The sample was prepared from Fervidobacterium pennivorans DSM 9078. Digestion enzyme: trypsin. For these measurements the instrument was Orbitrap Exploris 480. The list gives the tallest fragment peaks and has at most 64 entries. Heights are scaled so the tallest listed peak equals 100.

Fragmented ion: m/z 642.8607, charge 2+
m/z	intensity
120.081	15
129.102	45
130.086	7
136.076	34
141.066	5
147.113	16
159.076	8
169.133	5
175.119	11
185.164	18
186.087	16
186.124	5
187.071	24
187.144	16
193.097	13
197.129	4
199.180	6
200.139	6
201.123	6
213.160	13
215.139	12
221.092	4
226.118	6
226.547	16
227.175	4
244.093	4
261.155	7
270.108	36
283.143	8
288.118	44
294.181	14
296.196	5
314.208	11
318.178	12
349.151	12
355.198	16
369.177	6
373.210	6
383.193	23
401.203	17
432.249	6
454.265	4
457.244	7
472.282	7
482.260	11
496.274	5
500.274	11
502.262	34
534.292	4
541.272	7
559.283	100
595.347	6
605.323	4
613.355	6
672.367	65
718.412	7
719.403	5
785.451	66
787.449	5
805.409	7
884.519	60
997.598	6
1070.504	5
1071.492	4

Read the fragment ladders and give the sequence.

A precursor at m/z 642.8607 with charge 2+ means a neutral mass of 1283.707 Da.

y series, C-terminal end first, starting from the mass of water plus a proton (19.018):
y1 147.113: +128.095 = K
y(n) 261.155: +114.042 = a gap consistent with N, or G + G
y(n) 318.178: +57.023 = G
y(n) 502.262: +184.084 = possibly P + S (order not shown)
y(n) 559.283: +57.021 = G
y(n) 672.367: +113.084 = L/I
y(n) 785.451: +113.084 = L/I
y(n) 884.519: +99.068 = V
y(n) 997.598: +113.079 = L/I
The last y ion falls 287.12 short of MH+, which corresponds to possibly T + W (order not shown)

Reading the b ions from the N-terminus, with a proton (1.007) as the start:
b(n) 187.071: +186.064 = possibly W, or A + D, or E + G (order not shown)
b(n) 288.118: +101.047 = T
b(n) 401.203: +113.085 = L/I
b(n) 500.274: +99.071 = V
b(n) 613.355: +113.081 = L/I

These steps get as far as [186.064 Da]TLVLLG[184.084 Da]G[114.042 Da]K, leaving the gaps open. L is written for L/I.

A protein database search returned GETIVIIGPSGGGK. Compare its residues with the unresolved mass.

- GE: calculated 186.064, observed 186.064
- PS: calculated 184.085, observed 184.084
- GG: calculated 114.043, observed 114.042
Its calculated mass is 1283.709 Da, and the precursor gives 1283.707.

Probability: 0.99
Fragment assignments:
- y1, 147.113
- y3, 261.155
- y4, 318.178
- y6, 502.262
- y7, 559.283
- y8, 672.367
- y9, 785.451
- y10, 884.519
- y11, 997.598
- b2, 187.071
- b3, 288.118
- b4, 401.203
- b5, 500.274
- b6, 613.355
- y1-H2O, 129.102
- y1-NH3, 130.086
- y2-H2O, 186.124
- y7-H2O, 541.272
- b3-H2O, 270.108
- b4-H2O, 383.193
- b5-H2O, 482.260
- b6-H2O, 595.347
- a2, 159.076
- a4, 373.210
- internal IV-CO, 185.164
- internal TI-CO, 187.144
- internal TI-H2O, 197.129
- internal II-CO, 199.180
- internal IV, 213.160
- internal TI, 215.139
- internal II, 227.175
- internal TIV-H2O, 296.196
- internal TIV, 314.208
- internal IGPS, 355.198